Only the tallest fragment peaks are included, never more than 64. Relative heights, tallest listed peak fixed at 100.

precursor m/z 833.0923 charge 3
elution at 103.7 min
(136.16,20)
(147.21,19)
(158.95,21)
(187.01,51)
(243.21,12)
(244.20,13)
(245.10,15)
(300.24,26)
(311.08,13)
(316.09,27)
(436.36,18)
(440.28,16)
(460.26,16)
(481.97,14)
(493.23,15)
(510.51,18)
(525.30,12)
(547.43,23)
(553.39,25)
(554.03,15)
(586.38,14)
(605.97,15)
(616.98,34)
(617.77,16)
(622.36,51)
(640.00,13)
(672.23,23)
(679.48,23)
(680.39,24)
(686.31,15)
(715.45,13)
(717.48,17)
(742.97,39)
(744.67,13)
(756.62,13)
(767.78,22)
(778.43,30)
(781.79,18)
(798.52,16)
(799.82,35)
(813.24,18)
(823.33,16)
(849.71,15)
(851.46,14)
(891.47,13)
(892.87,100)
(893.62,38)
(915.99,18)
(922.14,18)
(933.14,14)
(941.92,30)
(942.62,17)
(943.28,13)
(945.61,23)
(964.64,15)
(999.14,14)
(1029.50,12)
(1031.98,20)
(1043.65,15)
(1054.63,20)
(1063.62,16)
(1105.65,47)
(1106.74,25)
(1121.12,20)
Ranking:
  GEADELVWLLEHPPLYTAGTSAK (0.90)
Chemical formula: C114H173N27O36
Theoretical neutral mass: 2496.2537 Da
Error: +0.6 ppm
Bond coverage: 8 of 22
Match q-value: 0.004
Source protein: Octanoyltransferase (lipB, A0A1S1P0W8)
Position in protein: 57-79
Protein's organism: Methylorubrum extorquens
Neutral mass: 2496.255 Da
Assigned peaks: {"y16++": 892.87, "b2": 187.01, "y11": 1105.65, "y14++": 742.97, "y15++": 799.82, "y17++": 941.92, "y11 M+1": 1106.74, "y11++": 553.39, "imm. Y": 136.16, "y1": 147.21, "y8": 798.52, "y13++ or a7": 686.31}

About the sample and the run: Sample species: Methylorubrum extorquens PA1. Experimental condition: strain: PA1; material: bacterial cells. Enzyme: trypsin. Spectra from Orbitrap Fusion, fragmentation method HCD. Low-resolution MS/MS; allow 0.5 m/z on fragment masses.